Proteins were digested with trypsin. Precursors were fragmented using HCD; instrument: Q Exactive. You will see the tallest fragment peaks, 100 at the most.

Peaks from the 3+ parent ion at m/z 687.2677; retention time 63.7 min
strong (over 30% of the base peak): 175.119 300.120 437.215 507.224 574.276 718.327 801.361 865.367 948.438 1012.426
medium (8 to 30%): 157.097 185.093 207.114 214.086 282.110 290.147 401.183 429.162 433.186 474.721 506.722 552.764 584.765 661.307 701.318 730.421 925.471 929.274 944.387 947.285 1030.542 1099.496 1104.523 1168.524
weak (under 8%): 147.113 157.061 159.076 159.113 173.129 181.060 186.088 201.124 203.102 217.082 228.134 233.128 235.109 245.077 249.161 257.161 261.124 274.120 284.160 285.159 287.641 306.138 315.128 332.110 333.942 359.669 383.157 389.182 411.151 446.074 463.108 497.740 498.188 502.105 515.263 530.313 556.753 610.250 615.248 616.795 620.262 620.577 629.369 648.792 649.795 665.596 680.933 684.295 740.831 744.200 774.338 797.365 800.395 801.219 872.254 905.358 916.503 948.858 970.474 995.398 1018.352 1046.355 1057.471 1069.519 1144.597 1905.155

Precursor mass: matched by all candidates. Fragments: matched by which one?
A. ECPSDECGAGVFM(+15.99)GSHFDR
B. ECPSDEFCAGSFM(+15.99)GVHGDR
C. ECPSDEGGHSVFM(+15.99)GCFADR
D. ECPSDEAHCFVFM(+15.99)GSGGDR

A - ECPSDECGAGVFM(+15.99)GSHFDR.

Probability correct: 99%
Peak assignments: 175.119: y1; 186.088: int. GAG; 228.134: int. AGV; 282.110: int. PSD-H2O; 287.641: y4++; 290.147: y2; 300.120: int. PSD; 332.110: int. SDE; 359.669: y6++; 429.162: int. PSDE; 433.186: y7++; 437.215: y3; 474.721: y8-CH4SO++; 506.722: y8++; 507.224: y8++ isotope; 552.764: y10-CH4SO++; 574.276: y4; 584.765: y10++; 616.795: y12-CH4SO++; 648.792: y12++; 661.307: y5; 718.327: y6; 801.361: y7-CH4SO; 865.367: y7; 948.438: y8-CH4SO; 995.398: y8-NH3; 1012.426: y8; 1104.523: y10-CH4SO; 1168.524: y10